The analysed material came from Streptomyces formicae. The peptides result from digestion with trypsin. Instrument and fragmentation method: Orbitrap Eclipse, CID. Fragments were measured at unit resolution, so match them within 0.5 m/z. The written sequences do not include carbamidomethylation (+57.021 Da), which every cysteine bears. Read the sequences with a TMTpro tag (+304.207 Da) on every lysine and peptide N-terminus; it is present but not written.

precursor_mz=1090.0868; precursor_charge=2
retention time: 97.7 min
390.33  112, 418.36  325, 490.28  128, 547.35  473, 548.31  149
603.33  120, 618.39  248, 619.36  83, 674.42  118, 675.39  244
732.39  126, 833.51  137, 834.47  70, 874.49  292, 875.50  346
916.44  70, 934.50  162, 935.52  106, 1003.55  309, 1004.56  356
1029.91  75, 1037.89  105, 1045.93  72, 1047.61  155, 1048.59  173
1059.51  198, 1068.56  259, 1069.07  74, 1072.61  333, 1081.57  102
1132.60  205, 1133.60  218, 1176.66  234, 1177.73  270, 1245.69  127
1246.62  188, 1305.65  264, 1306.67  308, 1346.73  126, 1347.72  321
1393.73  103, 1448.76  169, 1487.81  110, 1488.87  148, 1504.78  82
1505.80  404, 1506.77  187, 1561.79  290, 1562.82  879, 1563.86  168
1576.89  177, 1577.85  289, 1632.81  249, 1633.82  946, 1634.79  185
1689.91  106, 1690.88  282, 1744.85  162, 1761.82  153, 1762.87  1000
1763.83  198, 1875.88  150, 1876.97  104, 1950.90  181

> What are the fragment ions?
{"a1": 390.33, "b1": 418.36, "y3": 490.28, "b2": 547.35, "b2 13C": 548.31, "y4": 603.33, "b3": 618.39, "b3 13C": 619.36, "y5": 674.42, "b4": 675.39, "b5": 732.39, "b6": 833.51, "b6 13C": 834.47, "y7": 874.49, "b7-H2O": 916.44, "b7": 934.50, "b7 13C": 935.52, "y8": 1003.55, "b8": 1047.61, "y9": 1132.60, "b9": 1176.66, "y10": 1245.69, "b10": 1305.65, "y11": 1346.73, "b12-H2O": 1487.81, "y13": 1504.78, "b12": 1505.80, "b12 13C": 1506.77, "y14": 1561.79, "b13": 1576.89, "y15": 1632.81, "b14": 1689.91, "y16-NH3": 1744.85, "y16": 1761.82, "b15": 1875.88, "b15 13C": 1876.97}

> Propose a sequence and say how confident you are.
{"LEAGGTTLEESLALWER": "99%"}

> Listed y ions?
y3, y4, y5, y7, y8, y9, y10, y11, y13, y14, y15 and y16.